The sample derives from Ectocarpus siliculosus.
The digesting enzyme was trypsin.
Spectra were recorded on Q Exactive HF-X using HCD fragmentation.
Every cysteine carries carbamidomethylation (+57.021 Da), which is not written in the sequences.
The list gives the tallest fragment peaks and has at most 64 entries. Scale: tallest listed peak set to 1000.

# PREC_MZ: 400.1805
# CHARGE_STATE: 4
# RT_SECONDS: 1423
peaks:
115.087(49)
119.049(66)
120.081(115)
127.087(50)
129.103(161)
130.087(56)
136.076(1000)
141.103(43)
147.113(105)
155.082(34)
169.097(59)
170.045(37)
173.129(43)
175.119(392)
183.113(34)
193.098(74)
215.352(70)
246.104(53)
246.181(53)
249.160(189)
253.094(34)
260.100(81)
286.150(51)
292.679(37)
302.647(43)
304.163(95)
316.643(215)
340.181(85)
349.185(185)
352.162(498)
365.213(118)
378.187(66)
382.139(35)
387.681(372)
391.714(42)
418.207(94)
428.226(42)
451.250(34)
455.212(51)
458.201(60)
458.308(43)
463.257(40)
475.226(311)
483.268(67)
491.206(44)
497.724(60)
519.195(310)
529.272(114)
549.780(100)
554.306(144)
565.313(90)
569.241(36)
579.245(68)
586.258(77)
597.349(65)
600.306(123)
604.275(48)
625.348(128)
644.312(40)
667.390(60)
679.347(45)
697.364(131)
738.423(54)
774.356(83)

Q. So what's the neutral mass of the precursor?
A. The calculation (m/z − 1.00728) × 4 returns 1596.693 Da.

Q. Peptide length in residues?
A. The peptide is 14 residues long.

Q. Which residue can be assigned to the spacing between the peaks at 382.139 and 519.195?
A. The gap comes to 137.056. The residue that fits is histidine (H), residue mass 137.059.

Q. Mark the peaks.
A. 136.076 [immonium Y], 352.162 [b6++], 175.119 [y1], 387.681 [b7++], 475.226 [y4], 519.195 [b4], 316.643 [b5++], 304.163 [y2], 418.207 [y3], 774.356 [b7], 260.100 [b4++], 586.258 [y5-H2O], 497.724 [b9++], 458.201 [y4-NH3], 286.150 [y2-H2O], 604.275 [y5], 382.139 [b3], 253.094 [b2]

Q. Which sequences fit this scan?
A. HDEHIAAYGEGNER
Probability: 99%

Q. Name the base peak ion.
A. m/z 136.076 = immonium Y; the immonium ion of tyrosine.

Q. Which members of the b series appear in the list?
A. b2, b3, b4, b5, b6, b7 and b9.

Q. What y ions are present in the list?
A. y1, y2, y3, y4 and y5.